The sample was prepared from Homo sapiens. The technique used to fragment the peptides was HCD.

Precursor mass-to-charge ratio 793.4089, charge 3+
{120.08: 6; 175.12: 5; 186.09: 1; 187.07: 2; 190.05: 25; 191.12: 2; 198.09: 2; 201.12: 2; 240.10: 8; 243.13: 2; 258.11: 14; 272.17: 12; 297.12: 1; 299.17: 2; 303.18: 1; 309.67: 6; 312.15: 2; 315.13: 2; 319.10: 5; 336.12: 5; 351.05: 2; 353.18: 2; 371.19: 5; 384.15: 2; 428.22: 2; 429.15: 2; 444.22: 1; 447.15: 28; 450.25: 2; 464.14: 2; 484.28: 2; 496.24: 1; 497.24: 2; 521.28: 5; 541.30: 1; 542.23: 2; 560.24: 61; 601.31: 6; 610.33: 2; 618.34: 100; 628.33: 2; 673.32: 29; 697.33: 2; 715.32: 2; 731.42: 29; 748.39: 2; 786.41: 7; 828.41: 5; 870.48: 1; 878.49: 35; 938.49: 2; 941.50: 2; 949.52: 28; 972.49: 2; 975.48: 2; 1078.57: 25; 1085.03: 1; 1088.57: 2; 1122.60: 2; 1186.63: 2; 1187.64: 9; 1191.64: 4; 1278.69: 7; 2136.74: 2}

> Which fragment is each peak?
175.12 -> y1 +R, 303.18 -> y2 +Q, 450.25 -> y3 +F, 521.28 -> y4 +A, 618.34 -> y5 +P, 309.67 -> y5^2, 731.42 -> y6 +L, 878.49 -> y7 +F, 949.52 -> y8 +A, 1078.57 -> y9 +E, 1278.69 -> y11 +SL, 190.05 -> b1 +[Acetyl]-M[Oxidation], 319.10 -> b2 +E, 447.15 -> b3 +Q, 560.24 -> b4 +L, 673.32 -> b5 +L, 786.41 -> b6 +L, 601.31 -> y5-17, 429.15 -> b3-18, 496.24 -> b4-64, 542.23 -> b4-18, 187.07 -> internal-GE, 201.12 -> internal-SL, 240.10 -> internal-EQ-18, 243.13 -> internal-LE, 258.11 -> internal-EQ, 297.12 -> internal-GEQ-18, 315.13 -> internal-GEQ, 353.18 -> internal-EQL-18, 371.19 -> internal-EQL, 428.22 -> internal-LGEQ, 444.22 -> internal-PAFQ, 484.28 -> internal-EQLL, 120.08 -> imm(F)

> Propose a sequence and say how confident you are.
[Acetyl]-M[Oxidation]EQLLLGEQSLEAFLPAFQR, probability 0.99

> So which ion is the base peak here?
The m/z 618.34 peak is y5, meaning the last 5 residues (PAFQR), charge 1+.

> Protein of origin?
Vacuolar protein sorting-associated protein 37D (VPS37D, Q86XT2), residues 134 to 153.